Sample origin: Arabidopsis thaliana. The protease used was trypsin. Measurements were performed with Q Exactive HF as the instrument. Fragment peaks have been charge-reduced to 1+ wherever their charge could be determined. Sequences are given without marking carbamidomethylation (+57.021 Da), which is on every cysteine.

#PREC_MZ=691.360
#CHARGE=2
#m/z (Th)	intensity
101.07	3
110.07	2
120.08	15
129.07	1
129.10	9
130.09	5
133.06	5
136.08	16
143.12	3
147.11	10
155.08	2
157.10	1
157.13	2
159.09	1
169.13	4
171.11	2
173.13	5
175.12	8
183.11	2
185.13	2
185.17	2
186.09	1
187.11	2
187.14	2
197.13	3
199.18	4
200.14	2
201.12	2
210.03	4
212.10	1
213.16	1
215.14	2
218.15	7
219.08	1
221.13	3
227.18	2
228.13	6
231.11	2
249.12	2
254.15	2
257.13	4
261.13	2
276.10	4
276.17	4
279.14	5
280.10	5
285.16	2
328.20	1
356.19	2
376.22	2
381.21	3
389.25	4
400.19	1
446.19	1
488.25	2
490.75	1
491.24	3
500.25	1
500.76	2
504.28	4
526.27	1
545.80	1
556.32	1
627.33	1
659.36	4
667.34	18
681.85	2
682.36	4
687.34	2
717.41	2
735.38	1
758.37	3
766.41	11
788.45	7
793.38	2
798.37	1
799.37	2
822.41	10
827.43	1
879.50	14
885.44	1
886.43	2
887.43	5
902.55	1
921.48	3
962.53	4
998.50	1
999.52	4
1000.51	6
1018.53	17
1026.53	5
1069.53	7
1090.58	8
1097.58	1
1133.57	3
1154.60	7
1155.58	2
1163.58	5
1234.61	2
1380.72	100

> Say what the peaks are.
y5 (667.34); imm(Y) (136.08); y7 (879.50); y6 (766.41); y1 (175.12); y10-CH4SO (1090.58); y10 (1154.60); b3 (228.13); y8 (1026.53); y4 (504.28); int GAM[Oxidation] (276.10); y8-CH4SO (962.53); y3 (389.25); parent-H2O(2+) (682.36); parent-CH4SO(2+) (659.36); y2 (276.17); a2 (101.07); a3 (200.14); b5 (356.19); int LVY (376.22); b4 (285.16); y11(2+) (627.33); y9 (1097.58); b2 (129.07)

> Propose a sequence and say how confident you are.
GAVGAM[Oxidation]LVYDITR (very high, 99%)

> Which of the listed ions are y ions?
y1, y2, y3, y4, y5, y6, y7, y8, y9, y10 and y11.